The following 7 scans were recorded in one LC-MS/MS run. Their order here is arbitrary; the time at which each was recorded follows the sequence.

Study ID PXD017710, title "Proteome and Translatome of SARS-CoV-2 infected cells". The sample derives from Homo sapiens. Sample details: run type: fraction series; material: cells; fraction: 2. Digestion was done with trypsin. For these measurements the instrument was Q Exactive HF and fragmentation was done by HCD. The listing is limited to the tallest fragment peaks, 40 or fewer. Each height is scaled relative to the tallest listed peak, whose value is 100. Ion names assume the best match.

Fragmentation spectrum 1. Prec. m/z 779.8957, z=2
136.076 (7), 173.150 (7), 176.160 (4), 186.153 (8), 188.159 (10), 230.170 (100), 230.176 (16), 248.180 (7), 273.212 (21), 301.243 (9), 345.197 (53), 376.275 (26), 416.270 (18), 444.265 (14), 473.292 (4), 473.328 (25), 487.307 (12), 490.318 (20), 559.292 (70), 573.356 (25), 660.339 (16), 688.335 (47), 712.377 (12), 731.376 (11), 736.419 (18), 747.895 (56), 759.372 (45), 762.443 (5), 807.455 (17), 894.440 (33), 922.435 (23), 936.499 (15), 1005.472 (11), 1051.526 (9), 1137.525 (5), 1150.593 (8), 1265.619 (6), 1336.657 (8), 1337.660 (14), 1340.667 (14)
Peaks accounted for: immonium Y = 136.076, intact tag = 230.170, b1 = 345.197, y1 = 376.275, a2 = 416.270, b2 = 444.265, y2-NH3 = 473.292, y2 = 490.318, b3 = 559.292, y3-CH4SO = 573.356, a4 = 660.339, b4 = 688.335, a5 = 731.376, y4-CH4SO = 736.419, p-CH4SO^2+ = 747.895, b5 = 759.372, y5-CH4SO = 807.455, a6 = 894.440, b6 = 922.435, y6-CH4SO = 936.499, b7-CH4SO = 1005.472, y7-CH4SO = 1051.526, y8-CH4SO = 1150.593
Suggested sequence: [TMT6plex]-DVDEAYM[Oxidation]NK[TMT6plex] (0.99)
RT (min): 38.5

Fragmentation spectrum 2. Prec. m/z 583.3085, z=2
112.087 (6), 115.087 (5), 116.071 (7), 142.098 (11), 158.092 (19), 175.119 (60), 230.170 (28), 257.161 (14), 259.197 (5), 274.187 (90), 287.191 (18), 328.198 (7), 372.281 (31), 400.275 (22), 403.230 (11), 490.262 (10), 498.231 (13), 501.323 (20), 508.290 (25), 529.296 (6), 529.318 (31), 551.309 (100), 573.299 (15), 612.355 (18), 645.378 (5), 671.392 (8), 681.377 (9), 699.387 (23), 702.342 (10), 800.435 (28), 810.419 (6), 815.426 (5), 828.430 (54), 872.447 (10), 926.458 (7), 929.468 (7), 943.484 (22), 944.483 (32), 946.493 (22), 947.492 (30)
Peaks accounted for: immonium R-NH3 = 112.087, y1-NH3 = 158.092, y1 = 175.119, intact tag = 230.170, y2-NH3 = 257.161, a1 = 259.197, y2 = 274.187, b1 = 287.191, a2 = 372.281, b2 = 400.275, y3 = 403.230, y4 = 490.262, a3 = 501.323, b3 = 529.318, p-CH4SO^2+ = 551.309, y5-CH4SO = 573.299, b4-CH4SO = 612.355, b5-CH4SO = 699.387, y6-CH4SO = 702.342, y7-CH4SO = 815.426, b6-CH4SO = 828.430
Suggested sequence: [TMT6plex]-GIEM[Oxidation]SEVR (0.99)
RT (min): 18.7

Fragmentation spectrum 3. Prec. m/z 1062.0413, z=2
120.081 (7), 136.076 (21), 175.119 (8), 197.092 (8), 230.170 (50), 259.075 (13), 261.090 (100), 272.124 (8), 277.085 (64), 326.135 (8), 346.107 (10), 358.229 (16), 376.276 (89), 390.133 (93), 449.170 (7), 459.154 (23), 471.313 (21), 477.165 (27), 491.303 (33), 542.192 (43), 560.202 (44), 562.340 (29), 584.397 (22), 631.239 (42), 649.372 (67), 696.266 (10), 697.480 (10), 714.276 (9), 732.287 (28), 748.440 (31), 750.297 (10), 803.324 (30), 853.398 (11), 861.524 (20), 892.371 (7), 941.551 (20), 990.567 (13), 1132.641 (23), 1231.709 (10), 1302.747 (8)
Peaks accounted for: b2-CH4SO = 197.092, intact tag = 230.170, M[Oxidation]E-H2O internal = 259.075, b2 = 261.090, AAE internal = 272.124, M[Oxidation]E internal = 277.085, b3-CH4SO = 326.135, y1 = 376.276, b3 = 390.133, a4 = 449.170, b4-H2O = 459.154, b4 = 477.165, y2 = 491.303, b5-H2O = 560.202, y3 = 562.340, b6-H2O = 631.239, y4 = 649.372, b7-H2O = 732.287, y5 = 748.440, b7 = 750.297, b8-H2O = 803.324, y6 = 861.524, b9 = 892.371, y7 = 990.567, y9 = 1132.641, y10 = 1231.709, y11 = 1302.747
Suggested sequence: [Acetyl]-AM[Oxidation]ESTATAAVAAELVSADK[TMT6plex] (0.99)
RT (min): 119.7

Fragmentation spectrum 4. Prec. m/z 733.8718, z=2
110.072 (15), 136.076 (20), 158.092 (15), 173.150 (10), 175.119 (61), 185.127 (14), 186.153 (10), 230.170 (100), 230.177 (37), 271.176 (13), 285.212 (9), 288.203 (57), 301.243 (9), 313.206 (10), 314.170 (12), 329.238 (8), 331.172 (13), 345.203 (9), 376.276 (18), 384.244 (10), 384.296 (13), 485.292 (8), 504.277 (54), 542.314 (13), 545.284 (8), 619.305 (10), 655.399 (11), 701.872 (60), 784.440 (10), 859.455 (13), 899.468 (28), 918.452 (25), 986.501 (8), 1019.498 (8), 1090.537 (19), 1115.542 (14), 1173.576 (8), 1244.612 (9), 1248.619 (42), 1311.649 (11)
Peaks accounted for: y1-NH3 = 158.092, y1 = 175.119, intact tag = 230.170, y2-NH3 = 271.176, y2 = 288.203, b2-CH4SO = 384.244, b3-CH4SO = 485.292, y4 = 504.277, b4-CH4SO = 542.314, y5 = 619.305, b5-CH4SO = 655.399, p-CH4SO^2+ = 701.872, b6-CH4SO = 784.440, b7-CH4SO = 899.468, y8 = 918.452, b8-CH4SO = 986.501, y9 = 1019.498, y10 = 1090.537, b9-CH4SO = 1115.542
Suggested sequence: [TMT6plex]-M[Oxidation]ATGIEDSELR (0.99)
RT (min): 35.6

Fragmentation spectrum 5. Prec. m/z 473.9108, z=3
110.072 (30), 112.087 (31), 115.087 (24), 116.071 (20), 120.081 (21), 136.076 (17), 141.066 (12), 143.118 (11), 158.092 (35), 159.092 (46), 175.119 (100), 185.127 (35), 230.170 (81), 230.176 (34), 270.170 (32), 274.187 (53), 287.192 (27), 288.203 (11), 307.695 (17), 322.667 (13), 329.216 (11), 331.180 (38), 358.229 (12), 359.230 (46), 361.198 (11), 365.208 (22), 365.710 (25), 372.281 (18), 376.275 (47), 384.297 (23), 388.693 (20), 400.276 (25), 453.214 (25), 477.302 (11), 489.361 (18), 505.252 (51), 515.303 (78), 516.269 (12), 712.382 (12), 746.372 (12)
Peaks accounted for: immonium R-NH3 = 112.087, y1-NH3 = 158.092, immonium W = 159.092, y1 = 175.119, intact tag = 230.170, b1 = 287.192, y5-NH3^2+ = 322.667, y5^2+ = 331.180, y2 = 361.198, a2 = 372.281, y6^2+ = 388.693, b2 = 400.276, y7^2+ = 453.214, y4 = 505.252, b3 = 515.303
Suggested sequence: [TMT6plex]-GLDEDRGSWR (0.99)
RT (min): 24.8

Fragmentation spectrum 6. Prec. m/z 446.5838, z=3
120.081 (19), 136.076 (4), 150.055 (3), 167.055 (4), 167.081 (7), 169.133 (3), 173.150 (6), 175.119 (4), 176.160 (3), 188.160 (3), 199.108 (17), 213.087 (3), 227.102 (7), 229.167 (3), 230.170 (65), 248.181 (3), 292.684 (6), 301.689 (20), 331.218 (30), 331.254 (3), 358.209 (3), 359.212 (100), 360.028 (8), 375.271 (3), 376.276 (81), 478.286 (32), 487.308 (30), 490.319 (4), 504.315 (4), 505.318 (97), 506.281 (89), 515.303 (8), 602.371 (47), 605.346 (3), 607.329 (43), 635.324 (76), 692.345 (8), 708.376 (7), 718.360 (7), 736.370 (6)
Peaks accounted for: immonium F = 120.081, TP internal = 199.108, PE internal = 227.102, intact tag = 230.170, y3-H2O^2+ = 292.684, y3^2+ = 301.689, a1 = 331.218, b1 = 359.212, y1 = 376.276, a2 = 478.286, y2-H2O = 487.308, y2 = 505.318, b2 = 506.281, y3 = 602.371, a3 = 607.329, b3 = 635.324, a4 = 708.376, b4-H2O = 718.360, b4 = 736.370
Suggested sequence: [TMT6plex]-EFETPEK[TMT6plex] (0.99)
RT (min): 46.8

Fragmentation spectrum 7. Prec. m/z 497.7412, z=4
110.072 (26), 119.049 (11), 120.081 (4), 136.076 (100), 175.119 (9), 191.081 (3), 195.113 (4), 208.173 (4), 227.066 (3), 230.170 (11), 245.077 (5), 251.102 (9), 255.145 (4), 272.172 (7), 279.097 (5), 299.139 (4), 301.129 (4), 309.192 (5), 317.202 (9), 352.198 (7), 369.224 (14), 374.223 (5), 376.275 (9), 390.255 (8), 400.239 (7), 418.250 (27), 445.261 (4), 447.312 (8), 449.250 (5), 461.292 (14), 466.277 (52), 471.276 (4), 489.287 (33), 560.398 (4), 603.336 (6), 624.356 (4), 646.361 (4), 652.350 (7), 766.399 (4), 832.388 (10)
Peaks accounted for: immonium H = 110.072, immonium Y = 136.076, y1 = 175.119, PP internal = 195.113, ED-H2O internal = 227.066, intact tag = 230.170, ED internal = 245.077, DY-CO internal = 251.102, y2-NH3 = 255.145, y2 = 272.172, DY internal = 279.097, YH internal = 301.129, b1 = 317.202, y3-NH3 = 352.198, y3 = 369.224, a2 = 390.255, b2-H2O = 400.239, b2 = 418.250, y4-NH3 = 449.250, a3 = 461.292, y4 = 466.277, b3-H2O = 471.276, b3 = 489.287, y5 = 603.336, a4 = 624.356, b4 = 652.350, y6 = 766.399
Suggested sequence: [TMT6plex]-STAYEDYYYHPPPR (0.99)
RT (min): 47.4